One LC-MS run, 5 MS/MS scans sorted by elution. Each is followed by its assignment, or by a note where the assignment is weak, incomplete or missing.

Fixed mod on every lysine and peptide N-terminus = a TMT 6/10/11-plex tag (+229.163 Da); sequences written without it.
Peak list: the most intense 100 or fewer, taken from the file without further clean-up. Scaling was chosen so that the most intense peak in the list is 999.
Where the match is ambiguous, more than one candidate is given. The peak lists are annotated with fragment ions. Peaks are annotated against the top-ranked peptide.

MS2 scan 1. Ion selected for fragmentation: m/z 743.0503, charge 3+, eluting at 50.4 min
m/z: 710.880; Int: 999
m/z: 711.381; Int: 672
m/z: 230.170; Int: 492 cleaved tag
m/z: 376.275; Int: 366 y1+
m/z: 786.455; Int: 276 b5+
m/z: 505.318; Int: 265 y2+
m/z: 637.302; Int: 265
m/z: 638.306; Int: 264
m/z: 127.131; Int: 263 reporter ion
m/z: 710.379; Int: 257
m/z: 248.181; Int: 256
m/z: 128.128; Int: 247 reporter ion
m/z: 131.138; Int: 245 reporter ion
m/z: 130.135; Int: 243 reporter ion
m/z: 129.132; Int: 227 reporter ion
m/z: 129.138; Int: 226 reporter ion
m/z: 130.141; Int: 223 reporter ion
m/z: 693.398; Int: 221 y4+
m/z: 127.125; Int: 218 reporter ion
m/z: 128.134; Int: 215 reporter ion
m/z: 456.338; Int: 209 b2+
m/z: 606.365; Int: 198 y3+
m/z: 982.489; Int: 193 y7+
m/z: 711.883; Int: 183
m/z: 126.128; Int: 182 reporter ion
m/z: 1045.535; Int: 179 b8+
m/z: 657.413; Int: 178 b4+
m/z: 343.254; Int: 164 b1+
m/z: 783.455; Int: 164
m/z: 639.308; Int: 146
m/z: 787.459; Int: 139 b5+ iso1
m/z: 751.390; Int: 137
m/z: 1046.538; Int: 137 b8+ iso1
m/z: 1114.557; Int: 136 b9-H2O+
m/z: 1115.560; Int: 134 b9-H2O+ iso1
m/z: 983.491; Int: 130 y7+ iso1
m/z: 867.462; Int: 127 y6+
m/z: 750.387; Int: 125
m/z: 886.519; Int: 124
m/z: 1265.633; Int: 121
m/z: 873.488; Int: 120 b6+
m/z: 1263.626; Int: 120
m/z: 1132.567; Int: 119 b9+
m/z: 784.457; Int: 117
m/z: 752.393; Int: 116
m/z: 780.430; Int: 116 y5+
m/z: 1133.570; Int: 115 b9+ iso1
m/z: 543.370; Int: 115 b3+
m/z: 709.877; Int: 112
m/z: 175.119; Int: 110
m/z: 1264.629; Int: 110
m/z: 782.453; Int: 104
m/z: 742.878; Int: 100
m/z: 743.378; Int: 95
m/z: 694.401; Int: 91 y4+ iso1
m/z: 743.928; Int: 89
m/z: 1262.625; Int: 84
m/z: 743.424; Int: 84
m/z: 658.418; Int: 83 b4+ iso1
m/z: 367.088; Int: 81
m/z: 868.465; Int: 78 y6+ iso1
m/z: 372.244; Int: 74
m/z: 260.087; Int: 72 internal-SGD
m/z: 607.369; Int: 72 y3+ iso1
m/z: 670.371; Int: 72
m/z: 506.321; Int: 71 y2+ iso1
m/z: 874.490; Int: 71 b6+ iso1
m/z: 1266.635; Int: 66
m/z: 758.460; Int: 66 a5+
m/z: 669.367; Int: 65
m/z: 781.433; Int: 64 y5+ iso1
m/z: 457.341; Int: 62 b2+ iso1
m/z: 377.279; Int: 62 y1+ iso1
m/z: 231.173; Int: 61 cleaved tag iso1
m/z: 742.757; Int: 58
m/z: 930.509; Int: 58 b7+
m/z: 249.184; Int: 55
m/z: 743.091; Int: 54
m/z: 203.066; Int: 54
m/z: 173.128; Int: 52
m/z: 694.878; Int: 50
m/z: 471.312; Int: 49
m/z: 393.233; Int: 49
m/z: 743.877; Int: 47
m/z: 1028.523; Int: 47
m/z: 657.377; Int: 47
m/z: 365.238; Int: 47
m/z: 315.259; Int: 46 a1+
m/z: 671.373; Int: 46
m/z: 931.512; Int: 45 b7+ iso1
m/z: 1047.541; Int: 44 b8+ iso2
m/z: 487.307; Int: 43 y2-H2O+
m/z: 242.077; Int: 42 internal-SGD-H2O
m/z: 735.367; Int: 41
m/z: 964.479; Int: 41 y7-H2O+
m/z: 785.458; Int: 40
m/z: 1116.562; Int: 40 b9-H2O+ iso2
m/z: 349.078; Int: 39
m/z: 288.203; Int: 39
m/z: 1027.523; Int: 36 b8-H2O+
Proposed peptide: LISNESGDSIDSSSTEK
Probability: 99%

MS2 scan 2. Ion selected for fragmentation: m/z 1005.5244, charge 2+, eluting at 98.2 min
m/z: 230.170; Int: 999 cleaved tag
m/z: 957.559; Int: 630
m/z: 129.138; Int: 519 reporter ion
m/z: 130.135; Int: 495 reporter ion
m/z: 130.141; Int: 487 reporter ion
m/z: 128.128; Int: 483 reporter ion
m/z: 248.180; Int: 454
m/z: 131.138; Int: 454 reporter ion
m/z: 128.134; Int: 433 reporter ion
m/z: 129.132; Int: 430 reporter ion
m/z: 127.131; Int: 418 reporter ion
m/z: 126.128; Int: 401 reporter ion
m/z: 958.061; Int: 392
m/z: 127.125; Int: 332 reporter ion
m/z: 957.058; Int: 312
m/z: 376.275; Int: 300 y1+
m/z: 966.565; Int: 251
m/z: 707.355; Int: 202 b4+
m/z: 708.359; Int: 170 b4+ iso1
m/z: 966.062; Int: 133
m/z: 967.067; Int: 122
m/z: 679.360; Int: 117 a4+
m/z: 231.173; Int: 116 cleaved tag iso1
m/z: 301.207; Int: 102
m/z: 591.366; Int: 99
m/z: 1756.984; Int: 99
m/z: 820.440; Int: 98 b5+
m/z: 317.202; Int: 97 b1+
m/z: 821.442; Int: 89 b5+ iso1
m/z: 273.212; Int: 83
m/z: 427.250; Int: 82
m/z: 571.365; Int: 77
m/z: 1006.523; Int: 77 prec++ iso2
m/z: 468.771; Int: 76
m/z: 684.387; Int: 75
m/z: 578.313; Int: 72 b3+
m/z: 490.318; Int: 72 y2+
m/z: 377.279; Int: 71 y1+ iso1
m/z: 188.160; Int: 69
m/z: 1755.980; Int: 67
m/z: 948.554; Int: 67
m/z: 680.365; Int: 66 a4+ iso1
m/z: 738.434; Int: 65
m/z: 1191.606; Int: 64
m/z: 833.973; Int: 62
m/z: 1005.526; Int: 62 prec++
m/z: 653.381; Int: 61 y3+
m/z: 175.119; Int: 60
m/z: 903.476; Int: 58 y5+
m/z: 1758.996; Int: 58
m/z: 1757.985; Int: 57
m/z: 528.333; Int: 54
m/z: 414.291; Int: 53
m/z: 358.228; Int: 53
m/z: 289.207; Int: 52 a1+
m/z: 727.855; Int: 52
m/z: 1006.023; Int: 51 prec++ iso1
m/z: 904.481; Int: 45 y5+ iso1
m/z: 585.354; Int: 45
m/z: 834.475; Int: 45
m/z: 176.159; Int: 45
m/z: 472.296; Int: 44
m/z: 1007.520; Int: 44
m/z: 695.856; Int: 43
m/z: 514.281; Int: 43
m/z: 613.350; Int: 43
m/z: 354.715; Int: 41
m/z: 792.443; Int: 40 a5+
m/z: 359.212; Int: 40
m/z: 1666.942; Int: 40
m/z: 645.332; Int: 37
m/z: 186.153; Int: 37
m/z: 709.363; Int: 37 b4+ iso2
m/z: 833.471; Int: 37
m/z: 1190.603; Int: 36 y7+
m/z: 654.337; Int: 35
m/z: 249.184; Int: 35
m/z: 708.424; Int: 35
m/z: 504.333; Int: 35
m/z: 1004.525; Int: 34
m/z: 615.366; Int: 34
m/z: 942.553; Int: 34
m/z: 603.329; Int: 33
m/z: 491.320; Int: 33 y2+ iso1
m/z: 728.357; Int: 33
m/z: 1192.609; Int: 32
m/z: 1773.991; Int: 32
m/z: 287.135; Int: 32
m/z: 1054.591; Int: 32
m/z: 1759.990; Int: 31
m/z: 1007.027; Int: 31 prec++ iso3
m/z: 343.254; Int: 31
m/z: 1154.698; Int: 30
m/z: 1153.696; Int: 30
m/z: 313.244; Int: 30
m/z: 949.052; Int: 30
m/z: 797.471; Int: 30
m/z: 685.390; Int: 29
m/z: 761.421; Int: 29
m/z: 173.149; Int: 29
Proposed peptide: SFNEIWTSYYNK
Probability: 98%

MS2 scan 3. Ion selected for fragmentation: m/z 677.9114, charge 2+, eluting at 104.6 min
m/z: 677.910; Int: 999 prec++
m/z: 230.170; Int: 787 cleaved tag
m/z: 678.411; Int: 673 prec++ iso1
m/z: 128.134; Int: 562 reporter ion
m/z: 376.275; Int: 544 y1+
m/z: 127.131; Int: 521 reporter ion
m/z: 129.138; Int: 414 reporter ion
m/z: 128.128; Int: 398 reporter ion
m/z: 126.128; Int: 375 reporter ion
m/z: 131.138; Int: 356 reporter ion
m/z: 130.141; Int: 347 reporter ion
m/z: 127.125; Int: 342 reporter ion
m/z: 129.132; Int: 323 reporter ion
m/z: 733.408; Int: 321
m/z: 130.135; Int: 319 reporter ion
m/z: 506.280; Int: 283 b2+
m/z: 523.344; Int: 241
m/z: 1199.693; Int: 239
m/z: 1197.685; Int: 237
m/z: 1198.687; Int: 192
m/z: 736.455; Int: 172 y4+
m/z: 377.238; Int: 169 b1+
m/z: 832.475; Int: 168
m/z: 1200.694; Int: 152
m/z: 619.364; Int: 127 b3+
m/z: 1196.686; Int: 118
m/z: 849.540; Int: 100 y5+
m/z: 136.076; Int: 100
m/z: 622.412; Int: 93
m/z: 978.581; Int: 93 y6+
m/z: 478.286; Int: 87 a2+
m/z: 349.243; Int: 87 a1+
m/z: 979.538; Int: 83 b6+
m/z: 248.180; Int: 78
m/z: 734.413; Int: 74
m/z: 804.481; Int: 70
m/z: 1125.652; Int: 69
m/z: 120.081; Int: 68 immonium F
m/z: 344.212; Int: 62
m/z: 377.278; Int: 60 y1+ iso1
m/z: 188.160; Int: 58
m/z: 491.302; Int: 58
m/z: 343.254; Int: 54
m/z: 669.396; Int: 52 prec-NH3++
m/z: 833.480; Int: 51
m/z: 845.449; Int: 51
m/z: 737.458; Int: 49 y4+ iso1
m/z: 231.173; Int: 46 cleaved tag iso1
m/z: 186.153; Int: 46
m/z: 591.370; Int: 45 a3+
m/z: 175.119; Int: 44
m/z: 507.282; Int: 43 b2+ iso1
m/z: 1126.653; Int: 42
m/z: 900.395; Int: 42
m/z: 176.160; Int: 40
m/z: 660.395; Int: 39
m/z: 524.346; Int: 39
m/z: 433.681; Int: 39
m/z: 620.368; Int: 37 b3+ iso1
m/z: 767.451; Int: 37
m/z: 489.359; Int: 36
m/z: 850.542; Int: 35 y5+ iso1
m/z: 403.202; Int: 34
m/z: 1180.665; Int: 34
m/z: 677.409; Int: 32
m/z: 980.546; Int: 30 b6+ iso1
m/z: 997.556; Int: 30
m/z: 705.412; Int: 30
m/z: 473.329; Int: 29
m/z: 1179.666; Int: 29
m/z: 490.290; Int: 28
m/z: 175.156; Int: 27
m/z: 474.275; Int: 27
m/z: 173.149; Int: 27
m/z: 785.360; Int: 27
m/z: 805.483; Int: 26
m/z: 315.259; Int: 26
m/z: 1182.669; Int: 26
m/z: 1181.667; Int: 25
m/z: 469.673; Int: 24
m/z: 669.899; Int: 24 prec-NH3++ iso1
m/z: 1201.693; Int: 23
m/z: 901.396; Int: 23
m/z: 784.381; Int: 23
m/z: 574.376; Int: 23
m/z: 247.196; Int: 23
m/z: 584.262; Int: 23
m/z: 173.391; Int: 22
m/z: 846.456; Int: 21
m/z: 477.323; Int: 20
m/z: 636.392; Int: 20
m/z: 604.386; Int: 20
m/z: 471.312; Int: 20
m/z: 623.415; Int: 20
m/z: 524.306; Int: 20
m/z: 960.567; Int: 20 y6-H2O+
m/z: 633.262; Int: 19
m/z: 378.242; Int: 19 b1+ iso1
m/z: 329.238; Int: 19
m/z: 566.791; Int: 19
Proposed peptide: FEIFVNK
Probability: 45%

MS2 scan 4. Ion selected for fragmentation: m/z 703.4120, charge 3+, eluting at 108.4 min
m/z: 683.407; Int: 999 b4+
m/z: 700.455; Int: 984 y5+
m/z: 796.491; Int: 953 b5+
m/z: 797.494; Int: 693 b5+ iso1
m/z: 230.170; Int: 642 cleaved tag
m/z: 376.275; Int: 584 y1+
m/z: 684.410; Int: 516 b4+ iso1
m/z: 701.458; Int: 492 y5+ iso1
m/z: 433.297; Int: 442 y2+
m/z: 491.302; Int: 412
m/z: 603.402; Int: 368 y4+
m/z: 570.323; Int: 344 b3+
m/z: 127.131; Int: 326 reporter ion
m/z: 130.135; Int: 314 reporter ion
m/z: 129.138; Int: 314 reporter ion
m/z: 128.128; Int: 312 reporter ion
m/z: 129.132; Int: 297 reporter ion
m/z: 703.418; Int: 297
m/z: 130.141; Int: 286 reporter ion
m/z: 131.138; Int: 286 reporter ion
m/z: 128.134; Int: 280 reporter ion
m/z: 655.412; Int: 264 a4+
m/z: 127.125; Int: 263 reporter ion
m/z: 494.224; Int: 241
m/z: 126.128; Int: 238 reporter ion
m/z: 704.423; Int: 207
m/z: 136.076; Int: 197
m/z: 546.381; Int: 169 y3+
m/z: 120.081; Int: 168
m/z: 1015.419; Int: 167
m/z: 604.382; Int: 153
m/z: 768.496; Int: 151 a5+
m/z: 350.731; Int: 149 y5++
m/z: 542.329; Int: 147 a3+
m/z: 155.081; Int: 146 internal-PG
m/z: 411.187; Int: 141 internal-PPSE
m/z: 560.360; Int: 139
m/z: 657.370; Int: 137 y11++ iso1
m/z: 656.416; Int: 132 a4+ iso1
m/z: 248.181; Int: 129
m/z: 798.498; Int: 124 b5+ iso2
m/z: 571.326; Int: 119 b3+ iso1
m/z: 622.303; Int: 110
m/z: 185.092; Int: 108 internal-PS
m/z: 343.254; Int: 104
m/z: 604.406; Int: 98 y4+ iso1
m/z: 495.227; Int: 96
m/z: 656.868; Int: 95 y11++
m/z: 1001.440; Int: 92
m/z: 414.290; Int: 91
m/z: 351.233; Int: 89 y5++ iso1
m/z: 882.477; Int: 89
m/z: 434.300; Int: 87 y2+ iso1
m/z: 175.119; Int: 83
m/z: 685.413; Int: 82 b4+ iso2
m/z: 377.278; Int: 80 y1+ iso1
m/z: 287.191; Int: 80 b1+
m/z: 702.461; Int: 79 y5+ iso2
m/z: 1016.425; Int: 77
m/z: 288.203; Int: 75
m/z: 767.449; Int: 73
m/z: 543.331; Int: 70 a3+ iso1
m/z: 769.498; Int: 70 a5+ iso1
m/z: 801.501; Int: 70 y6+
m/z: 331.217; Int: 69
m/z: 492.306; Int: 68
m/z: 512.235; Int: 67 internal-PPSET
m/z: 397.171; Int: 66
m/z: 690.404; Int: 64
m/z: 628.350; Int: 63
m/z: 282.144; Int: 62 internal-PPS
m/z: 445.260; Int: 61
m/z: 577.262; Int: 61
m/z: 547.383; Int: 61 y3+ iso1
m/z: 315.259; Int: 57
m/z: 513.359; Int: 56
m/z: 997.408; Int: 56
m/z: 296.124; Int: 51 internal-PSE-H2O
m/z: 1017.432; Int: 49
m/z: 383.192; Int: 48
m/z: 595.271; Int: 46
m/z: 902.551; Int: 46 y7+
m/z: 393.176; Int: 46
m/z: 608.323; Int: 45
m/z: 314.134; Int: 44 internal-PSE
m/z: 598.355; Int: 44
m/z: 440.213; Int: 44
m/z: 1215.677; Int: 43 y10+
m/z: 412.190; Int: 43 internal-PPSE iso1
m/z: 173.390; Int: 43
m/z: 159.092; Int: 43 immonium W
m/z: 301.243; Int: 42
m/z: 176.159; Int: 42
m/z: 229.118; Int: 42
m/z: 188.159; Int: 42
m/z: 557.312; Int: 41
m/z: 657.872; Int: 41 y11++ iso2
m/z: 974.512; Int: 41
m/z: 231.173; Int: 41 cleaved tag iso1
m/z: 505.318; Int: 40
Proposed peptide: GPWLLPPSETTPGLGK
Probability: 99%

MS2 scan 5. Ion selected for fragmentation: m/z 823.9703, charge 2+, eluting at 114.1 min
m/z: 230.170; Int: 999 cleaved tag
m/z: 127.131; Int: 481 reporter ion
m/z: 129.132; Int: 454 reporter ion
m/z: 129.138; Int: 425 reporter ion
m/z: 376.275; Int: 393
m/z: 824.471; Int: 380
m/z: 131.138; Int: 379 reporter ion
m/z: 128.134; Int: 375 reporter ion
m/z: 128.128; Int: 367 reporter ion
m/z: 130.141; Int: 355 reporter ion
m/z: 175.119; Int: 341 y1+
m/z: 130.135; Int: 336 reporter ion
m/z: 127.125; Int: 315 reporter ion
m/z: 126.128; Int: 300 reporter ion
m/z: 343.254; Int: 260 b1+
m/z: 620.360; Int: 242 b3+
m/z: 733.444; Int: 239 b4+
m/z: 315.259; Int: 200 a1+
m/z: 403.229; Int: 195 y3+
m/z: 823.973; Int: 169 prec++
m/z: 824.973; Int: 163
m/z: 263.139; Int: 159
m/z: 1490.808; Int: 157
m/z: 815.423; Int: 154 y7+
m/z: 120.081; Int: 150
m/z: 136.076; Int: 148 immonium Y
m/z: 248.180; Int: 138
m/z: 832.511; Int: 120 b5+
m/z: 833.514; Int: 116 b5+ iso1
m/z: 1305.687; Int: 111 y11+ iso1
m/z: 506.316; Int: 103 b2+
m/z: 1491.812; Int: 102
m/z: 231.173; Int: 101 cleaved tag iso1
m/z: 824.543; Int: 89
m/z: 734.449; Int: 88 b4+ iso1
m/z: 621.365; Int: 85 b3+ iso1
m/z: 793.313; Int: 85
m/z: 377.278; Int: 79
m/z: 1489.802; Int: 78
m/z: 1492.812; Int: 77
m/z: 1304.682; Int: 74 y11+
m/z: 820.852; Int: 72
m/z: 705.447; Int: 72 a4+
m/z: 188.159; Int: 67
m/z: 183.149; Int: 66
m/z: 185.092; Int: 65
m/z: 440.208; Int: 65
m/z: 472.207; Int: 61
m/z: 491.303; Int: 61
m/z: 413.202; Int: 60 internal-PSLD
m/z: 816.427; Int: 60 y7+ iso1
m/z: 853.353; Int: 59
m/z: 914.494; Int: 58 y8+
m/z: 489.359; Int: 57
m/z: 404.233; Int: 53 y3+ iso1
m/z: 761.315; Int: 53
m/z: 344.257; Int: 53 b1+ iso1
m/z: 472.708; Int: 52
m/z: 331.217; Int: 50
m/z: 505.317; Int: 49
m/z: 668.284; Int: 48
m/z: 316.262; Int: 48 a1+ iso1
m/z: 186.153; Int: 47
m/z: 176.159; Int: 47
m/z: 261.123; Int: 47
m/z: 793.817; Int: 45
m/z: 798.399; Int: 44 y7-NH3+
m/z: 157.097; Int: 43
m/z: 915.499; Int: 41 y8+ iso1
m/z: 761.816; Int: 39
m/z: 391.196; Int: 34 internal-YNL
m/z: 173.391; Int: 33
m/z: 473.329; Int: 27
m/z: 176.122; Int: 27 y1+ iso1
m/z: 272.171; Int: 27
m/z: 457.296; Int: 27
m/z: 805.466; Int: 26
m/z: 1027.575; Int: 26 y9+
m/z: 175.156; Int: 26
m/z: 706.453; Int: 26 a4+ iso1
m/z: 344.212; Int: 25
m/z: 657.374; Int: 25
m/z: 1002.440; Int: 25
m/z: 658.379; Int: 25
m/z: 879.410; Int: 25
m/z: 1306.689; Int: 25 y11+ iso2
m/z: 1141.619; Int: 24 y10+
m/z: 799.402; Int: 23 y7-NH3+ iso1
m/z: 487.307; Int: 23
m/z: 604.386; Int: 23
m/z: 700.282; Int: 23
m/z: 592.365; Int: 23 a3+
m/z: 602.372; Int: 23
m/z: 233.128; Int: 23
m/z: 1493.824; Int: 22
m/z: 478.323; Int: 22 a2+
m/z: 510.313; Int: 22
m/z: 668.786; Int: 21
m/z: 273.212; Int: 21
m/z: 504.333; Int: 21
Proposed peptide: IYNLVPSLDLDR
Probability: 95%

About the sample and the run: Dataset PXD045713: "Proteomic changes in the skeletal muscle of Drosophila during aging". Organism: Drosophila melanogaster. Experimental condition: run type: fraction series; strain: w1118; material: thorax (skeletal muscle), male; mixed conditions: age 1 week and 8 weeks; fraction: 9. Protease used: trypsin. Mass spectrometer Orbitrap Fusion, fragmentation HCD.